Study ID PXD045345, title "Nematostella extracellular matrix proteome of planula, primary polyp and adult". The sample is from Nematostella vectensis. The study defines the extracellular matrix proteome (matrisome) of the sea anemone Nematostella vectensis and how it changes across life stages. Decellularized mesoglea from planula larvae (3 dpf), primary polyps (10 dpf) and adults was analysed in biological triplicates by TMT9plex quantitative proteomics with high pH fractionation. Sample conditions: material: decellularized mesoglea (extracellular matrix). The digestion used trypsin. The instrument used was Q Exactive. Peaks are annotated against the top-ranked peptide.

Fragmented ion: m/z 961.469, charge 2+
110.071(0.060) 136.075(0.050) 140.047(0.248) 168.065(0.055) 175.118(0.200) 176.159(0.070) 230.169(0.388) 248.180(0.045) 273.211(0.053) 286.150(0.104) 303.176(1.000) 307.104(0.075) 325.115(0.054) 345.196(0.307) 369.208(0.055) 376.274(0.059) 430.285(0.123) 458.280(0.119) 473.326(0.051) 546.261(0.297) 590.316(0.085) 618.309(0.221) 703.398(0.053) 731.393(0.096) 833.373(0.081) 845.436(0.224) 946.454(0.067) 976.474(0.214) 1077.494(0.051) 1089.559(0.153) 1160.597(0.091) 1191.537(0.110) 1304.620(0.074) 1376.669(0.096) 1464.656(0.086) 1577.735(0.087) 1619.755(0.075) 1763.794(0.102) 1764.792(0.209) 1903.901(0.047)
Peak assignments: 175.12 y_1+ +R, 303.18 y_2+ +Q, 546.26 y_4+ +QD, 833.37 y_7+ +ATD, 946.45 y_8+ +L, 1077.49 y_9+ +M, 1191.54 y_10+ +N, 1304.62 y_11+ +L, 1464.66 y_12+ +C[Carbamidomethyl], 1577.74 y_13+ +L, 345.20 b_1+ +[TMT6plex]-D, 458.28 b_2+ +L, 618.31 b_3+ +C[Carbamidomethyl], 731.39 b_4+ +L, 845.44 b_5+ +N, 976.47 b_6+ +M, 1089.56 b_7+ +L, 1160.60 b_8+ +A, 1376.67 b_10+ +TD, 1619.76 b_12+ +QD, 286.15 y_2-NH3+, 430.29 a_2+, 590.32 a_3+, 703.40 a_4+, 230.17 cleaved tag
First choice: [TMT6plex]-DLC[Carbamidomethyl]LNMLATDQDQR
Est. probability: 99%
Mods: a TMT 6/10/11-plex tag on the N-terminus and carbamidomethylation on C3 | Molecular formula: C75[13C]4H133N22[15N]O28S2 | Calculated monoisotopic mass: 1920.9236 Da | From protein: Peripheral plasma membrane protein CASK (NEMVEDRAFT_v1g209174, A7SAA1) | Residues: 257-270 | Protein's organism: Nematostella vectensis | Observed mass: 1920.923 Da